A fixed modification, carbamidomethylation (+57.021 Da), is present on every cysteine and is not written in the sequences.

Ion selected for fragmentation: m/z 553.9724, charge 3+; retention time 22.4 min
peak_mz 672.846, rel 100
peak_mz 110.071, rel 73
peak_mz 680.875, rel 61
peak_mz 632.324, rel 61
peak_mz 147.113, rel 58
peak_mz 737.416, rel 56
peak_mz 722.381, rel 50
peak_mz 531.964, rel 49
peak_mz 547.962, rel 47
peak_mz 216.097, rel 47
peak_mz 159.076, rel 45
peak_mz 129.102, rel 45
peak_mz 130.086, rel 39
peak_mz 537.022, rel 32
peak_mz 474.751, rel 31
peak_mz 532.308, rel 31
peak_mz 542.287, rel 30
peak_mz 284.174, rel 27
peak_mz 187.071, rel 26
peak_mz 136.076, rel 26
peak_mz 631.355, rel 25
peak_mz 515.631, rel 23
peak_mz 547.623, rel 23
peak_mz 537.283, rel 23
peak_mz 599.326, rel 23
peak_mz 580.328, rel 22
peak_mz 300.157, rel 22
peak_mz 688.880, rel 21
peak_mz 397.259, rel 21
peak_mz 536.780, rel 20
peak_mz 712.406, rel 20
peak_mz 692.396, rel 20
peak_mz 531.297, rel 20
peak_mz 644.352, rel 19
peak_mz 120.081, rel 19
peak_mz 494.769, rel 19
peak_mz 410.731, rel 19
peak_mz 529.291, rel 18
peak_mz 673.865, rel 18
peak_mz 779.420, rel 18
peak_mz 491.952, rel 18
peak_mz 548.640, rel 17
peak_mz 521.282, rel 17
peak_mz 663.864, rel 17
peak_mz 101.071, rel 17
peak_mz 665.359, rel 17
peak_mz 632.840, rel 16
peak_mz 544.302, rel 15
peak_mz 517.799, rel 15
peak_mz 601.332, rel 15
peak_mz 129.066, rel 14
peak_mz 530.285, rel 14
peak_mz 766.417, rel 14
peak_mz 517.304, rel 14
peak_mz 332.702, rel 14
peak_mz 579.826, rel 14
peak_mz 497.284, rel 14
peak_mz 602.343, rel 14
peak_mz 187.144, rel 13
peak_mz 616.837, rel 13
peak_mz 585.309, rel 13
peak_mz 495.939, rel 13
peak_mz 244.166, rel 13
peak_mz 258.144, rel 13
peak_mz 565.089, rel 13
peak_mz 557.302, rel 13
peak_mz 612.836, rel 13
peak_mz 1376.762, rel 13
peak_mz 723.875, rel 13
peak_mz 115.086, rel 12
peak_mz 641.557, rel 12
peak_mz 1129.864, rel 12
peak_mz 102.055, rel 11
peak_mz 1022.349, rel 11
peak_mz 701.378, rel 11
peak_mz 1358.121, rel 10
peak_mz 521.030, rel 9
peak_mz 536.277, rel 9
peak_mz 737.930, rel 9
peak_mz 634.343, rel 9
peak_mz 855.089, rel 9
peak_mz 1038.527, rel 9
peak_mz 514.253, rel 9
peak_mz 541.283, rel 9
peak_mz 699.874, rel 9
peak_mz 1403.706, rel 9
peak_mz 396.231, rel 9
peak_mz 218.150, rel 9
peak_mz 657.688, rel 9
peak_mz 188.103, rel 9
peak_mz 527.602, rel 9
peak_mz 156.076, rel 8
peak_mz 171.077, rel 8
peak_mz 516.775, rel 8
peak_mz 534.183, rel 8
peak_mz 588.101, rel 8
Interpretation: DALVRHQQLSDLHK
Estimated confidence: 99%
PTMs: none; Mass error: +6.1 ppm; Backbone bonds with an ion: 11 of 13; Species: Homo sapiens; Measured neutral mass: 1658.895 Da; Stretches of unproven order: R5-H6, S10-D11
Peak identities:
147.113: y(1)
284.174: y(2)
397.259: y(3)
599.326: y(5)
712.406: y(6)
631.355: y(10)++
680.875: y(11)++
737.416: y(12)++
491.952: y(12)+++
515.631: y(13)+++
187.071: b(2)
300.157: b(3)
692.396: b(6)
410.731: b(7)++
474.751: b(8)++
531.297: b(9)++
632.324: b(11)++
1376.762: b(12)
688.880: b(12)++
129.102: y(1)-H2O
130.086: y(1)-NH3
159.076: a(2)
547.962: precursor-H2O+++
101.071: immonium Q
110.071: immonium H

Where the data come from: The origin of the sample is Homo sapiens. Digestion protease: trypsin. These are HCD spectra.